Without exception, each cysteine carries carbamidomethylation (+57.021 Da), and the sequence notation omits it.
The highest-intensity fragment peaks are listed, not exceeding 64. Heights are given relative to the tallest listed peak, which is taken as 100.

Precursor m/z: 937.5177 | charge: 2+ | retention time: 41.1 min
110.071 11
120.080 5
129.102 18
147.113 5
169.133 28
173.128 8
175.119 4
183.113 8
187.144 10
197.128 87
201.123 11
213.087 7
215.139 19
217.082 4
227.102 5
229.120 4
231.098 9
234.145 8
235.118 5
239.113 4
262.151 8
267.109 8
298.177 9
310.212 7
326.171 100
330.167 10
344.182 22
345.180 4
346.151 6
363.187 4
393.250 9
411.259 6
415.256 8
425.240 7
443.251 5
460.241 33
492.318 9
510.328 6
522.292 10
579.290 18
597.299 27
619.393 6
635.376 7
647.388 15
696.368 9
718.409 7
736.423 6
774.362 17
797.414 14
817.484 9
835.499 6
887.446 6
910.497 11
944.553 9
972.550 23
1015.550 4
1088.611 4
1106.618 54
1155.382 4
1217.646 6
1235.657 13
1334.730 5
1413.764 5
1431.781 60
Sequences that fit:
1) LTEVPVEPVLTVHPESK, 99%
PTMs: none
Elemental formula: C85H140N20O27
Error: +0.6 ppm
Bonds covered: 14 of 16
Protein's organism: Homo sapiens
Residues whose order the peaks leave open: L1-T2, P8-V9
Peak identities:
* 147.113 = y1 +K
* 234.145 = y2 +S
* 363.187 = y3 +E
* 460.241 = y4 +P
* 597.299 = y5 +H
* 696.368 = y6 +V
* 797.414 = y7 +T
* 910.497 = y8 +L
* 1106.618 = y10 +PV
* 1235.657 = y11 +E
* 1334.730 = y12 +V
* 1431.781 = y13 +P
* 215.139 = b2 +LT
* 344.182 = b3 +E
* 443.251 = b4 +V
* 129.102 = y1-H2O
* 345.180 = y3-H2O
* 579.290 = y5-H2O
* 1088.611 = y10-H2O
* 1217.646 = y11-H2O
* 1413.764 = y13-H2O
* 197.128 = b2-H2O
* 326.171 = b3-H2O
* 425.240 = b4-H2O
* 522.292 = b5-H2O
* 187.144 = a2
* 415.256 = a4
* 173.128 = int. TV-CO
* 183.113 = int. TV-H2O
* 201.123 = int. TV
* 213.087 = int. TE-H2O
* 217.082 = int. ES
* 227.102 = int. EP
* 229.120 = int. EV
* 231.098 = int. TE
* 235.118 = int. HP
* 310.212 = int. PVL
* 330.167 = int. TEV
* 411.259 = int. PVLT
* 510.328 = int. PVLTV
* 635.376 = int. PVEPVL
* 647.388 = int. PVLTVH
* 110.071 = imm. H

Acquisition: The sample was prepared from Homo sapiens. Sample details: strain: HEK293T; material: cells; genotype: overexpression of Flag-tagged Amuc_2172; treatment: bait: Flag-Amuc_2172; extract: anti-Flag immunoprecipitation. The digest was prepared with trypsin. The fragmentation method was HCD, and the measurements were made on Orbitrap Fusion Lumos.